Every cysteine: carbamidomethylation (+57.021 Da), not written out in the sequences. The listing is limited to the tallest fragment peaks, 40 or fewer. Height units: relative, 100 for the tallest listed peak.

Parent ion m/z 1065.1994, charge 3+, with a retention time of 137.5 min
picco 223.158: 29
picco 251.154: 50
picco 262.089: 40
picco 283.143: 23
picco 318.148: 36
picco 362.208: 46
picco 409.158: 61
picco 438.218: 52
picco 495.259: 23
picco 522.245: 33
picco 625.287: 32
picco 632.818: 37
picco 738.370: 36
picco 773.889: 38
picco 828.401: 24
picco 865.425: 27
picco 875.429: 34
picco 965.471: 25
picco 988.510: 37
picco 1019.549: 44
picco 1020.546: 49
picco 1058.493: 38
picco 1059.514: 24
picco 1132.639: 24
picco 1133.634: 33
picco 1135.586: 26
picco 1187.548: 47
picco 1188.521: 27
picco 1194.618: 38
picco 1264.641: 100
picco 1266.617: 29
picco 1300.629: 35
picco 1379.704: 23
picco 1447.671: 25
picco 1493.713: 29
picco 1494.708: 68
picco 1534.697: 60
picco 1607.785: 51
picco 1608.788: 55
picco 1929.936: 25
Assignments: 1264.641 -> b10 | 438.218 -> b7²⁺ | 251.154 -> b2 | 1187.548 -> y10 | 362.208 -> y3 | 773.889 -> b13²⁺ | 1058.493 -> y9 | 988.510 -> b8 | 632.818 -> b10²⁺ | 738.370 -> b6 | 1300.629 -> y11 | 875.429 -> b7 | 625.287 -> b5 | 223.158 -> a2 | 865.425 -> b15-NH3²⁺ | 1135.586 -> b9 | 1447.671 -> y12 | 965.471 -> y17²⁺ | 1929.936 -> y17 | 1059.514 -> prec-NH3³⁺ | 828.401 -> y7 | 283.143 -> PQG internal
Putative peptide: HLQMDIHIFEPQGISFLETESTFMTNK
Match probability: 99%
Also possible: none
Elemental formula: C143H217N35O44S2
Calculated monoisotopic mass: 3192.5260 Da
Matched intensity: 53%
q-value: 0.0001
Protein: Inter-alpha-trypsin inhibitor heavy chain H4 (ITIH4, Q3T052)
Position in protein: 172-198

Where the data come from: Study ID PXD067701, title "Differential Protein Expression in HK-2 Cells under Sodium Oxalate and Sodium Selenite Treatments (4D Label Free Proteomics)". The sample under study is from Homo sapiens. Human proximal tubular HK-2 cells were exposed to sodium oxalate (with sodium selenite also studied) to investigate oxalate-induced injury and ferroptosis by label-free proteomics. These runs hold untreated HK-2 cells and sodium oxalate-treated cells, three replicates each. Sample details: strain: HK-2; material: cells; treatment: sodium oxalate. Protease: trypsin. Measured on Q Exactive (HCD).